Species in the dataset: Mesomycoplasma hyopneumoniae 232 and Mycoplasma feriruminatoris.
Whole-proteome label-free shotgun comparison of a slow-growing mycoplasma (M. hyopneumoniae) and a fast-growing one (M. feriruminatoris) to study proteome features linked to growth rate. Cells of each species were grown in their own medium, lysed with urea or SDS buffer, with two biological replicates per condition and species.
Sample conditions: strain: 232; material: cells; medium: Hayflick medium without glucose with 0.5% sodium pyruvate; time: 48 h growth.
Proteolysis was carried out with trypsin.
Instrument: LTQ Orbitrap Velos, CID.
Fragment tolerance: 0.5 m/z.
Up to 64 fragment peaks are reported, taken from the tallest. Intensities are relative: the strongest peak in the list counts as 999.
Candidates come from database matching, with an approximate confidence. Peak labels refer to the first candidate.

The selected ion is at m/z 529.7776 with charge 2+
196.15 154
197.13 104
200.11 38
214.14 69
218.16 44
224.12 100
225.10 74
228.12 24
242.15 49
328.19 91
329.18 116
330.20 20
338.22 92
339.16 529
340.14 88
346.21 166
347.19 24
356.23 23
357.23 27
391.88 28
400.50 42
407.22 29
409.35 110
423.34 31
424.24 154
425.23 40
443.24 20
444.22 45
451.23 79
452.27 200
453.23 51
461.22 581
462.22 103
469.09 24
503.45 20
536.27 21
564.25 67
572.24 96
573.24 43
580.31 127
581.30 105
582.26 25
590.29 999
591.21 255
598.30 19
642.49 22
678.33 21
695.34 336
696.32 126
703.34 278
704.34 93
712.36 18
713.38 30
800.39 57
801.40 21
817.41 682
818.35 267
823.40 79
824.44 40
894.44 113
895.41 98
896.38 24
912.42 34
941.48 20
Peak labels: y2-H2O = 200.11, a2 = 214.14, y2 = 218.16, b2-H2O = 224.12, b2 = 242.15, a3 or y3-H2O = 328.19, y3-NH3 = 329.18, b3-H2O = 338.22, b3-NH3 = 339.16, y3 = 346.21, b3 = 356.23, y7²⁺ = 409.35, y4-H2O = 443.24, y4-NH3 = 444.22, b4-H2O = 451.23, b4-NH3 = 452.27, b4-NH3 isotope = 453.23, y4 = 461.22, y4 isotope = 462.22, y5-H2O = 572.24, b5-H2O = 580.31, y5 = 590.29, y5 isotope = 591.21, b5 = 598.30, b6-H2O = 695.34, y6 = 703.34, y6 isotope = 704.34, b6 = 713.38, y7-NH3 = 800.39, y7-NH3 isotope = 801.40, y7 = 817.41, y7 isotope = 818.35, b7-H2O = 823.40, b8-H2O = 894.44, b8 = 912.42
Leading candidate: QINLEDQAK [0.99]
Elemental formula: C44H75N13O17
Monoisotopic mass: 1057.5404 Da
Error: +0.2 ppm
Backbone bonds with an ion: 7 of 8
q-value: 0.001
From protein: P110 membrane protein (p110, Q600G1)
Protein positions: 603-611
Organism: Mesomycoplasma hyopneumoniae